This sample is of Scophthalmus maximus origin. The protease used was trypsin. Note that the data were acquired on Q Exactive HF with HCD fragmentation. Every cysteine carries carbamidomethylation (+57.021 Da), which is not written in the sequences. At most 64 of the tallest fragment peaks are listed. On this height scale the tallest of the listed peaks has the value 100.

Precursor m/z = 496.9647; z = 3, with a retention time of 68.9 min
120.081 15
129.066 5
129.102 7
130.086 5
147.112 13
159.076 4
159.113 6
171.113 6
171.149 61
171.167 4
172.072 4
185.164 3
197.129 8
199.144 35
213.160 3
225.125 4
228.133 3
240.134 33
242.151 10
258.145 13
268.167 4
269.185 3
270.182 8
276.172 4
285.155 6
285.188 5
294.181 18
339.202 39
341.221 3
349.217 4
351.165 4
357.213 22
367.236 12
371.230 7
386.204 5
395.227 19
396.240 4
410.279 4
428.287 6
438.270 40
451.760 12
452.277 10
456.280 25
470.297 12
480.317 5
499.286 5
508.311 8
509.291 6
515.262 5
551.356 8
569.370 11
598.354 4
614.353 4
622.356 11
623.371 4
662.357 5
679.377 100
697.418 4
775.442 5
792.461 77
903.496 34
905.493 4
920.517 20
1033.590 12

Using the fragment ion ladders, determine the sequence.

Precursor neutral mass is 1487.872 Da (m/z 496.9647, charge state 3+).

In the y series, reading runs from the C-terminus and begins at water plus a proton (19.018):
y1 147.112: +128.094 = K
y2 294.181: +147.069 = F
y3 395.227: +101.046 = T
y4 508.311: +113.084 = L/I
y5 622.356: +114.045 = N
y6 679.377: +57.021 = G
y7 792.461: +113.084 = L/I
y8 920.517: +128.056 = Q
MH+ - last y ion: 568.36 = a stretch of undetermined residues

b-ion ladder, read starting at the N-terminus, from a single proton (1.007):
b2 199.144: +198.137 = possibly V + V
b3 270.182: +71.038 = A
b4 357.213: +87.031 = S
b5 456.280: +99.067 = V
b6 569.370: +113.090 = L/I
b7 697.418: +128.048 = Q

These steps get as far as <gap 198.137>ASVLQLGNLTFK, leaving the gaps open. L stands for leucine or isoleucine, which have the same mass.

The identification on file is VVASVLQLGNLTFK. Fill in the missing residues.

198.137 Da is VV, whose residues add up to 198.137.
The whole peptide comes to 1487.871 Da, against 1487.872 measured.

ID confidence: secure
Identified fragments: imm F (120.081) | y1-H2O+ (129.102) | y1-NH3+ (130.086) | y1+ (147.112) | int AS (159.076) | int VA (171.113) | a2+ (171.149) | int GN (172.072) | int VL-CO (185.164) | b2+ (199.144) | int VL (213.160) | int NL (228.133) | int VAS-H2O (240.134) | int LQ (242.151) | int VAS (258.145) | b3+ (270.182) | y2-H2O+ (276.172) | int LGN (285.155) | y2+ (294.181) | b4-H2O+ (339.202) | b4+ (357.213) | int ASVL (371.230) | int GNLT (386.204) | y3+ (395.227) | a5+ (428.287) | b5-H2O+ (438.270) | y8-H2O++ (451.760) | b5+ (456.280) | y4+ (508.311) | b6-H2O+ (551.356) | b6+ (569.370) | y5+ (622.356) | y6-NH3+ (662.357) | y6+ (679.377) | b7+ (697.418) | y7-NH3+ (775.442) | y7+ (792.461) | y8-NH3+ (903.496) | y8+ (920.517)